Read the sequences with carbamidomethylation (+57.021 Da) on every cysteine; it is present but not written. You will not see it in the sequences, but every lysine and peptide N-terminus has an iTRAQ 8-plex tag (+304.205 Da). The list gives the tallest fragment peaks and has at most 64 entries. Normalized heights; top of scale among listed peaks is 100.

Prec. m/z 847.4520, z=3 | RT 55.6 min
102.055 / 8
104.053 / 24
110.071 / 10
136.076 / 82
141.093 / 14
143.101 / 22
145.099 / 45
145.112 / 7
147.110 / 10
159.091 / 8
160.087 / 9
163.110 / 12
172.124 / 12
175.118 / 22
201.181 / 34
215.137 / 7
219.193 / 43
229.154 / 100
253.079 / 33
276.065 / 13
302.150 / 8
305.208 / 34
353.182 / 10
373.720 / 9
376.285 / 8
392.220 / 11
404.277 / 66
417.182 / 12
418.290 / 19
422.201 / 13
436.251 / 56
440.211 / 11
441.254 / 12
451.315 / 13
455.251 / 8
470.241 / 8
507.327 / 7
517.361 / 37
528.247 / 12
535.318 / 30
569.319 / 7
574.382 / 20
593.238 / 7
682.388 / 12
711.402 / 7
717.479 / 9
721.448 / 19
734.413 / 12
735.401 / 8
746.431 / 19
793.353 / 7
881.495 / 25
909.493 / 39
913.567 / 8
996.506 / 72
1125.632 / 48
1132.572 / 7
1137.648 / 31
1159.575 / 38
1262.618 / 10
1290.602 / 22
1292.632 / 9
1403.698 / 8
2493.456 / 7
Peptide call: VLGFCDYMLPTDKYPL 0.99
Monoisotopic mass: 2539.3316 Da | Precursor mass error: +1.0 ppm | Intensity explained: 52% | Backbone bonds with an ion: 11 of 15 | Cleavage: one end was not made by the enzyme
Annotation: y(2) = 229.154; immonium Y = 136.076; b(6) = 996.506; b(1) = 404.277; int PTDKY = 909.493; b(7) = 1159.575; b(2) = 517.361; intact tag = 305.208; y(7) = 1137.648; b(5) = 881.495; immonium M = 104.053; b(8) = 1290.602; b(3) = 574.382; b(4) = 721.448; int PTDK = 746.431; int CD = 276.065; y(9)-H2O++ = 682.388; y(3) = 392.220; a(8) = 1262.618; a(1) = 376.285; b(9) = 1403.698; y(7)++ = 569.319

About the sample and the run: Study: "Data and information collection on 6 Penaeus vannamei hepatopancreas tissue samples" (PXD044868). The sample material stems from Penaeus vannamei. Conditions of this sample: material: hepatopancreas; treatment: white spot syndrome virus infection; time: 12 h post infection. The proteins had been digested by trypsin. Analysis was carried out on Q Exactive HF.